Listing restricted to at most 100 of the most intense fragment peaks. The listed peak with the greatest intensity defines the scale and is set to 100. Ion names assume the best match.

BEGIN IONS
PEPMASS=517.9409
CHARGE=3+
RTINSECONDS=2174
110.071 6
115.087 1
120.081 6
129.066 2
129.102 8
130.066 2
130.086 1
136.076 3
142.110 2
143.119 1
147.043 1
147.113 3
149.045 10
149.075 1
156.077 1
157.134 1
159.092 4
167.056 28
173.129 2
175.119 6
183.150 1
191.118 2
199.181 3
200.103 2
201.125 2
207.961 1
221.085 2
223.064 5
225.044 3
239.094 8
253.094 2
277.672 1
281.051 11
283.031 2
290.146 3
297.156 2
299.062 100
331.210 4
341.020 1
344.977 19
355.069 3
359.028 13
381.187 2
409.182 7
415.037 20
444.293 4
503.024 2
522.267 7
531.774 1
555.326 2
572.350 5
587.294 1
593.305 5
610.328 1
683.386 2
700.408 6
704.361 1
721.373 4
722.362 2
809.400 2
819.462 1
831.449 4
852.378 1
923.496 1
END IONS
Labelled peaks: 175.119 is y1, 331.210 is y3, 444.293 is y4, 572.350 is y5, 700.408 is y6, 831.449 is y7, 253.094 is b2, 409.182 is b4, 522.267 is b5, 593.305 is b6, 297.156 is b6 2+, 721.373 is b7, 555.326 is y5-NH3, 683.386 is y6-NH3, 381.187 is a4, 110.071 is imm H
Interpretation: HDGVIAQMQQLGVR
How sure: confident
Not ruled out: none
Calculated monoisotopic mass: 1550.7987 Da
Precursor mass error: +1.4 ppm
Backbone bonds with an ion: 10 of 13
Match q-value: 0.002
Measured neutral mass: 1550.801 Da
Order taken from the database: H1-D2, G3-V4, G12-V13

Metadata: Proteins were proteolysed with trypsin. How were the spectra acquired? On Q Exactive, using HCD.